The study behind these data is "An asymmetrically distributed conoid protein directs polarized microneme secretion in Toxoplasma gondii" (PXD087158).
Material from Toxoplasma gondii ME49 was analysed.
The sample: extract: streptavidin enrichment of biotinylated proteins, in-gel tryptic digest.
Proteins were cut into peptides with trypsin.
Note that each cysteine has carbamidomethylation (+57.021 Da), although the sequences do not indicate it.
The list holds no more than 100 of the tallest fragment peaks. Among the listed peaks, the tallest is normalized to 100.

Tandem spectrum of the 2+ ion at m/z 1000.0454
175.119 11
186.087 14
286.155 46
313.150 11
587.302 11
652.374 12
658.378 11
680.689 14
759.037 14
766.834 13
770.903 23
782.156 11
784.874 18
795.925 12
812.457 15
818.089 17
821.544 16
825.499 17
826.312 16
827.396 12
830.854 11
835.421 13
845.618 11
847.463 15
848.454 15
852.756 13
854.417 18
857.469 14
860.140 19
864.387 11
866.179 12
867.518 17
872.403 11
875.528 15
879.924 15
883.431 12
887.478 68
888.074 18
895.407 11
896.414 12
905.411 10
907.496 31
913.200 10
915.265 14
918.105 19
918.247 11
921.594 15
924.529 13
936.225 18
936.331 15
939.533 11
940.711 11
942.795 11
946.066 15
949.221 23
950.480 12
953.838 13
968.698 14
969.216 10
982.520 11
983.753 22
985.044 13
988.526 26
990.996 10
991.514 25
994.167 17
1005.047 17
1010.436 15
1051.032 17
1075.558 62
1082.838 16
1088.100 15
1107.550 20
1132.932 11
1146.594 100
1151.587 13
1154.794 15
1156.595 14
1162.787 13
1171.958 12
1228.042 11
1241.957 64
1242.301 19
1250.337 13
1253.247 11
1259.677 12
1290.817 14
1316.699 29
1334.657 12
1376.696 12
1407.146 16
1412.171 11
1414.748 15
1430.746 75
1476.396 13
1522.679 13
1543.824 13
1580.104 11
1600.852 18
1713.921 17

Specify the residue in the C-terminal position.
Arginine (R).

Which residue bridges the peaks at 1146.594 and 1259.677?
The gap amounts to 113.083; the matching residue is leucine or isoleucine (L/I) at residue mass 113.084.

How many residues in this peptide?
19 residues in total.

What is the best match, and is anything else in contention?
{"VWIGLNGLASTPACSAIIR": "99%"}

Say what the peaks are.
y11 = 1146.59, y14 = 1430.75, y8 = 887.48, y10 = 1075.56, b2 = 286.16, b9-NH3 = 907.50, y13 = 1316.70, y9 = 988.53, y16 = 1600.85, y17 = 1713.92, y17++ = 857.47, b9 = 924.53, y15 = 1543.82, y12 = 1259.68, y1 = 175.12